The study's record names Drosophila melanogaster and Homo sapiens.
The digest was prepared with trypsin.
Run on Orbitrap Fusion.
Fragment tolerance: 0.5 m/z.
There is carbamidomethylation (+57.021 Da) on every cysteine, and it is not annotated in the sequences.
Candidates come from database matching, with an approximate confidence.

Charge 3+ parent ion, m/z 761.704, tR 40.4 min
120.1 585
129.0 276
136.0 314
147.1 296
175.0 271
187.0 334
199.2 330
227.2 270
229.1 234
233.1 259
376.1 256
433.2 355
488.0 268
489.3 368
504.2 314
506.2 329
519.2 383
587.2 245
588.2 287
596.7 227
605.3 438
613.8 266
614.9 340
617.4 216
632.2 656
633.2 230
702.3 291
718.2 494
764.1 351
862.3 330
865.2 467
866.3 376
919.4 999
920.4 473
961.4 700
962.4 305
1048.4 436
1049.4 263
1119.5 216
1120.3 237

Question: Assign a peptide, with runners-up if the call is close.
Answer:
1. M[+15.9949]SDGVVLFIDAAEGVMLNTER - 99%

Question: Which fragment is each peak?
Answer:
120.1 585 imm. F
129.0 276 unassigned
136.0 314 unassigned
147.1 296 unassigned
175.0 271 y1
187.0 334 unassigned
199.2 330 unassigned
227.2 270 unassigned
229.1 234 unassigned
233.1 259 unassigned
376.1 256 unassigned
433.2 355 unassigned
488.0 268 b5-H2O
489.3 368 unassigned
504.2 314 unassigned
506.2 329 b5
519.2 383 y4
587.2 245 unassigned
588.2 287 unassigned
596.7 227 unassigned
605.3 438 b6
613.8 266 unassigned
614.9 340 unassigned
617.4 216 unassigned
632.2 656 y5
633.2 230 y5 iso1
702.3 291 b14-H2O++
718.2 494 b7
764.1 351 unassigned
862.3 330 y7
865.2 467 b8
866.3 376 unassigned
919.4 999 y8
920.4 473 y8 iso1
961.4 700 unassigned
962.4 305 unassigned
1048.4 436 y9
1049.4 263 y9 iso1
1119.5 216 y10
1120.3 237 unassigned

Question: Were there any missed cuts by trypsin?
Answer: Zero.

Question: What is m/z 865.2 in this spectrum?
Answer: The peak at m/z 865.2 is b8: the first 8 residues (MSDGVVLF), charge 1+.

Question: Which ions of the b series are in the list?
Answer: b5, b6, b7 and b8.

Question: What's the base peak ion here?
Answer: The m/z 919.4 peak is y8, meaning the last 8 residues (GVMLNTER), charge 1+.